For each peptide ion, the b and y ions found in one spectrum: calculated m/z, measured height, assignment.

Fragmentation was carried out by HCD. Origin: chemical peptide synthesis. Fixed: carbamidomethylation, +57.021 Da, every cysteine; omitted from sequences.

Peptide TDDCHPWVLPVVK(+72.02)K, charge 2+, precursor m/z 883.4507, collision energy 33
147.113 (31) = y1
217.082 (4) = b2
332.109 (10) = b3
347.229 (100) = y2
446.297 (28) = y3
642.419 (52) = y5
755.503 (17) = y6
1040.650 (5) = y8
1137.703 (42) = y9

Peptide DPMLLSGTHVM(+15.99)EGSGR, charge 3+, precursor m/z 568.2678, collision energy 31
175.119 (50) = y1
213.087 (81) = b2
319.172 (11) = y3
326.640 (2) = y6 2+
344.127 (77) = b3
376.194 (31) = y4
444.703 (40) = y8 2+
457.212 (39) = b4
495.227 (12) = y9 2+
505.237 (18) = y5
523.738 (9) = y10 2+
567.254 (100) = y11 2+
570.296 (19) = b5
623.796 (94) = y12 2+
652.272 (44) = y6
664.305 (6) = b12 2+
680.338 (77) = y13 2+
692.815 (4) = b13 2+
714.349 (8) = b7
745.858 (21) = y14 2+
751.340 (36) = y7
815.397 (2) = b8
888.399 (6) = y8
952.456 (2) = b9
989.447 (2) = y9
1046.468 (5) = y10
1051.524 (2) = b10
1133.500 (7) = y11
1246.584 (2) = y12

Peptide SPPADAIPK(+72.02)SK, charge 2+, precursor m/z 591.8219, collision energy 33
147.113 (32) = y1
185.092 (40) = b2
234.145 (13) = y2
282.145 (5) = b3
353.182 (8) = b4
468.209 (6) = b5
499.779 (7) = y9 2+
531.314 (100) = y4
548.306 (54) = y10 2+
652.330 (6) = b7
715.435 (10) = y6
830.462 (13) = y7
901.499 (13) = y8
998.552 (58) = y9

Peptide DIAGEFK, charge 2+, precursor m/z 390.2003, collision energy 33
147.113 (49) = y1
229.118 (23) = b2
294.181 (100) = y2
300.155 (1) = b3
423.224 (5) = y3
480.245 (32) = y4
551.282 (97) = y5
664.366 (1) = y6

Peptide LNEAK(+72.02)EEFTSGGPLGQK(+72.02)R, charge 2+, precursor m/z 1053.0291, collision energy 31
175.119 (68) = y1
228.134 (54) = b2
357.177 (72) = b3
375.235 (70) = y2
428.214 (28) = b4
503.294 (14) = y3
560.315 (75) = y4
610.325 (4) = y11 2+
628.330 (35) = b5
668.307 (3) = b12 2+
673.399 (3) = y5
739.368 (4) = y13 2+
757.373 (24) = b6
770.452 (35) = y6
773.375 (4) = b14 2+
827.473 (48) = y7
865.915 (4) = b16 2+
874.944 (4) = y15 2+
884.495 (58) = y8
886.415 (12) = b7
939.466 (5) = y16 2+
971.527 (81) = y9
1033.484 (8) = b8
1072.575 (100) = y10
1134.531 (4) = b9
1219.643 (60) = y11
1221.563 (1) = b10
1348.686 (52) = y12
1477.728 (50) = y13
1677.844 (15) = y14
1748.881 (1) = y15
1877.924 (2) = y16

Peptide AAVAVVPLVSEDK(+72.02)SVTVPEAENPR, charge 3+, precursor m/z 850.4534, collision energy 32
143.081 (10) = b2
175.119 (45) = y1
242.150 (18) = b3
313.187 (38) = b4
386.215 (14) = y3
406.698 (23) = y7 2+
412.255 (49) = b5
456.233 (15) = y8 2+
511.324 (27) = b6
515.257 (6) = y4
586.294 (10) = y5
599.807 (4) = y11 2+
608.377 (1) = b7
676.377 (13) = b13 2+
715.337 (7) = y6
721.461 (2) = b8
757.378 (1) = y13 2+
812.390 (100) = y7
820.529 (1) = b9
821.900 (3) = y14 2+
869.485 (3) = b17 2+
911.458 (10) = y8
1012.506 (23) = y9
1069.552 (8) = y19 2+
1082.573 (3) = b21 2+
1111.574 (9) = y10
1139.594 (2) = b22 2+
1151.631 (1) = b12
1198.606 (9) = y11
1642.792 (2) = y14
1729.824 (1) = y15

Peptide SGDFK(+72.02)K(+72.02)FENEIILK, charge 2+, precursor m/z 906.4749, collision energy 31
145.061 (8) = b2
147.113 (100) = y1
260.088 (94) = b3
260.197 (69) = y2
373.281 (46) = y3
407.156 (25) = b4
486.365 (24) = y4
503.284 (1) = y8 2+
542.253 (1) = b8 2+
603.342 (1) = y9 2+
607.272 (54) = b5
615.408 (7) = y5
703.401 (10) = y10 2+
729.451 (21) = y6
807.388 (21) = b6
858.493 (32) = y7
954.457 (13) = b7
1005.562 (83) = y8
1083.499 (2) = b8
1205.678 (92) = y9
1326.585 (5) = b10
1405.794 (20) = y10
1439.669 (5) = b11
1552.753 (1) = b12
1552.862 (2) = y11
1665.837 (1) = b13

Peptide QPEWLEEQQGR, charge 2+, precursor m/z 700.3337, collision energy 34
175.119 (39) = y1
226.119 (5) = b2
232.140 (13) = y2
355.161 (5) = b3
360.199 (11) = y3
488.258 (23) = y4
617.300 (42) = y5
636.304 (5) = y10 2+
746.343 (100) = y6
859.427 (84) = y7
912.410 (2) = b7
1045.506 (34) = y8
1174.549 (60) = y9
1225.548 (3) = b10
1271.601 (3) = y10

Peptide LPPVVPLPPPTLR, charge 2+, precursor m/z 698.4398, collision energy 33
175.119 (7) = y1
211.144 (16) = b2
308.197 (6) = b3
340.708 (4) = y6 2+
407.265 (9) = b4
506.334 (14) = b5
583.356 (1) = y5
603.386 (1) = b6
641.898 (22) = y12 2+
680.409 (16) = y6
793.493 (3) = y7
890.546 (100) = y8
989.614 (12) = y9
1088.683 (4) = y10
1185.735 (46) = y11

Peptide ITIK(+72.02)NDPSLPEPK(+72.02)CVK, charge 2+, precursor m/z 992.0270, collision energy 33
147.113 (38) = y1
215.139 (100) = b2
246.181 (23) = y2
471.251 (15) = b8 2+
528.339 (64) = b4
642.382 (20) = b5
757.409 (54) = b6
941.494 (23) = b8

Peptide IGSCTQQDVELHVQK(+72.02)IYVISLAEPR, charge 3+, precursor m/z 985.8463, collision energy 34
171.113 (44) = b2
175.119 (49) = y1
258.145 (35) = b3
272.172 (96) = y2
401.214 (11) = y3
472.251 (13) = y4
585.336 (9) = y5
672.367 (56) = y6
785.452 (64) = y7
798.378 (10) = b14 2+
862.988 (17) = y14 2+
884.520 (35) = y8
1047.583 (100) = y9
1091.099 (19) = y18 2+
1160.667 (54) = y10
1269.682 (15) = y21 2+
1360.783 (42) = y11
1488.842 (56) = y12
1587.911 (30) = y13
1724.969 (14) = y14